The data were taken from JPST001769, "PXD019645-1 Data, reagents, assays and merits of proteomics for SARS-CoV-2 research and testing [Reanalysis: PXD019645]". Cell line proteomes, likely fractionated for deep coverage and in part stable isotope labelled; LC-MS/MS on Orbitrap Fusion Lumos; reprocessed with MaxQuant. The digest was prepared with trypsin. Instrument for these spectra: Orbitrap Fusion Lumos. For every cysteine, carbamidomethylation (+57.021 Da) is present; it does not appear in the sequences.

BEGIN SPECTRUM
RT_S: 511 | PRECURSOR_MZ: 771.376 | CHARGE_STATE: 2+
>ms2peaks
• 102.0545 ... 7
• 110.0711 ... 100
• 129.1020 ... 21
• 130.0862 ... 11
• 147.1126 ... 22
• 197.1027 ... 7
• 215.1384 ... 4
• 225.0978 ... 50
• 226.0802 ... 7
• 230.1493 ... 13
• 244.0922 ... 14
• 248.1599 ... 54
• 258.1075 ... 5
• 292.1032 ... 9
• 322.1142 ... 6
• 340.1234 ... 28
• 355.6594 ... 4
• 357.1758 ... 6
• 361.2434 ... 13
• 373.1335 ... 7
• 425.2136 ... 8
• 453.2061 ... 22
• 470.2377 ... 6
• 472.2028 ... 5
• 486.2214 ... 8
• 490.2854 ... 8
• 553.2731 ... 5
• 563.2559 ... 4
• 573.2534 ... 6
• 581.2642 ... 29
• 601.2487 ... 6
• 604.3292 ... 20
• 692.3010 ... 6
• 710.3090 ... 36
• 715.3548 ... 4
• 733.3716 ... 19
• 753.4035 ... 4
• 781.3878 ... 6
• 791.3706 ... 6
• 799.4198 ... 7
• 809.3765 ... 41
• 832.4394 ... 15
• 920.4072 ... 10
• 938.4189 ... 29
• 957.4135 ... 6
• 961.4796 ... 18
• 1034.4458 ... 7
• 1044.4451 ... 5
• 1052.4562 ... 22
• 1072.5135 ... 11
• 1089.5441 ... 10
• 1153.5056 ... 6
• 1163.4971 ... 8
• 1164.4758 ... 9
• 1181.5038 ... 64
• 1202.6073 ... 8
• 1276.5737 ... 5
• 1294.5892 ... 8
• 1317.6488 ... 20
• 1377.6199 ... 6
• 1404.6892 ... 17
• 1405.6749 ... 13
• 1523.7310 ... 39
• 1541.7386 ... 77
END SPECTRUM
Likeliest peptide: HSDLQEVENEITK
Probability: 99%
Modified residues: none
Formula: C64H104N18O26
Intensity explained: 89%
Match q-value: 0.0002
Neutral mass: 1540.737 Da
Assignments:
102.0545 → imm E
110.0711 → imm H
129.1020 → y(1)-H2O
130.0862 → y(1)-NH3
147.1126 → y(1)
197.1027 → a(2)
215.1384 → IT internal
225.0978 → b(2)
226.0802 → EN-H2O internal
230.1493 → y(2)-H2O
244.0922 → EN internal
248.1599 → y(2)
258.1075 → QE internal
322.1142 → b(3)-H2O
340.1234 → b(3)
355.6594 → b(6)^2
357.1758 → DLQ internal
361.2434 → y(3)
373.1335 → ENE internal
425.2136 → a(4)
453.2061 → b(4)
472.2028 → EVEN internal
486.2214 → DLQE internal
490.2854 → y(4)
553.2731 → a(5)
563.2559 → b(5)-H2O
581.2642 → b(5)
604.3292 → y(5)
692.3010 → b(6)-H2O
710.3090 → b(6)
715.3548 → y(6)-H2O
733.3716 → y(6)
791.3706 → b(7)-H2O
809.3765 → b(7)
832.4394 → y(7)
920.4072 → b(8)-H2O
938.4189 → b(8)
961.4796 → y(8)
1034.4458 → b(9)-H2O
1052.4562 → b(9)
1072.5135 → y(9)-NH3
1089.5441 → y(9)
1153.5056 → a(10)
1163.4971 → b(10)-H2O
1164.4758 → b(10)-NH3
1181.5038 → b(10)
1276.5737 → b(11)-H2O
1294.5892 → b(11)
1317.6488 → y(11)
1377.6199 → b(12)-H2O
1404.6892 → y(12)
1541.7386 → prec